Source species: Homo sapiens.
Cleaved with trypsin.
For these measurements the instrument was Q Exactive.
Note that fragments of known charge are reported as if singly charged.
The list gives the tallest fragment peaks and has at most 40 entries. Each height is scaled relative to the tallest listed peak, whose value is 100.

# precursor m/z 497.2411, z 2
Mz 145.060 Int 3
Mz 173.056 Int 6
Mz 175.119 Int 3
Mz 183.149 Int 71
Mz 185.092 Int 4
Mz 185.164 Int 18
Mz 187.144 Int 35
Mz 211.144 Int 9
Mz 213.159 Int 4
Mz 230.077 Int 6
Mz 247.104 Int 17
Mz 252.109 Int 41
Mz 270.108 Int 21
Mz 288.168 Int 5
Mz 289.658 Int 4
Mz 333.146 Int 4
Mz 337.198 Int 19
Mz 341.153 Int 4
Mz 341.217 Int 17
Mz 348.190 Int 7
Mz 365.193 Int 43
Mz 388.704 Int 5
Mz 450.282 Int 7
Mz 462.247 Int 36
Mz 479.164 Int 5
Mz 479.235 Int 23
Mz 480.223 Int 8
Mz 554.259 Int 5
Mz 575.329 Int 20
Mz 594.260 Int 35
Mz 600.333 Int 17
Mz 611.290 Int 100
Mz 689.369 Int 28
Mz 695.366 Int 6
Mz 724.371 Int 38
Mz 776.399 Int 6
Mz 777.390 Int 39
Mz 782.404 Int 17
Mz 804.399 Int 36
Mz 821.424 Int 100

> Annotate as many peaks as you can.
m/z 247.104: y2 +NN
m/z 611.290: y6
m/z 724.371: y7 +I
m/z 821.424: y8 +P
m/z 173.056: b2 +GD
m/z 270.108: b3 +P
m/z 230.077: y2-NH3
m/z 479.235: y4-H2O
m/z 480.223: y4-NH3
m/z 594.260: y6-NH3
m/z 804.399: y8-NH3
m/z 145.060: a2
m/z 183.149: PI-CO internal
m/z 211.144: PI internal
m/z 252.109: GGH internal
m/z 365.193: HIN internal
m/z 462.247: PIGGH internal
m/z 575.329: PIGGHI internal

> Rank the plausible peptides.
GDPIGGHINN, probability 99%

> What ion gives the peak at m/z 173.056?
For m/z 173.056, the assignment is b2: the first 2 residues (GD), charge 1+.

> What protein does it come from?
Unconventional myosin-Id (MYO1D, O94832), residues 174 to 183.

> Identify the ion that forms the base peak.
Peak m/z 611.290 -> y6: the last 6 residues (GGHINN), charge 1+.